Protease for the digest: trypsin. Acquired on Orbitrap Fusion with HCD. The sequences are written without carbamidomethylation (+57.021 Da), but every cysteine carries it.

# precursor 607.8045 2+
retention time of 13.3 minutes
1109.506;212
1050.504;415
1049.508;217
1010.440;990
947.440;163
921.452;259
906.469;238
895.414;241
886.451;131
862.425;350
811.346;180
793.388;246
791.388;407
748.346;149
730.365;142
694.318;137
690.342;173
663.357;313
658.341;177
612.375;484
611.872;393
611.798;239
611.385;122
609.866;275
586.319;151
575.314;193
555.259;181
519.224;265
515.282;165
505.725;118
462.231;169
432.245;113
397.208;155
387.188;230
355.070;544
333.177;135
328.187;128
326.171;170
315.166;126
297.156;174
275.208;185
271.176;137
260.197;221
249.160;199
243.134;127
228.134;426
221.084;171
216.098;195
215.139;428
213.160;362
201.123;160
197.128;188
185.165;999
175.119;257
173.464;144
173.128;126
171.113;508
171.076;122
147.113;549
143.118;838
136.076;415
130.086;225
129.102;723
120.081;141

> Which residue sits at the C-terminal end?
K, lysine.

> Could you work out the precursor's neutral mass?
1213.594 Da, the result of (m/z minus 1.00728) times 2.

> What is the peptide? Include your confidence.
GLGAGSNPEVGEK [99%]

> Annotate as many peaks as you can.
129.102 -> y1-H2O | 130.086 -> y1-NH3 | 143.118 -> a2 | 147.113 -> y1 | 171.113 -> b2 | 216.098 -> int AGS | 228.134 -> b3 | 315.166 -> y3-H2O | 326.171 -> int PEV | 333.177 -> y3 | 432.245 -> y4 | 658.341 -> y6

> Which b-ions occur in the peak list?
b2 and b3.

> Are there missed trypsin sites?
No missed cleavages.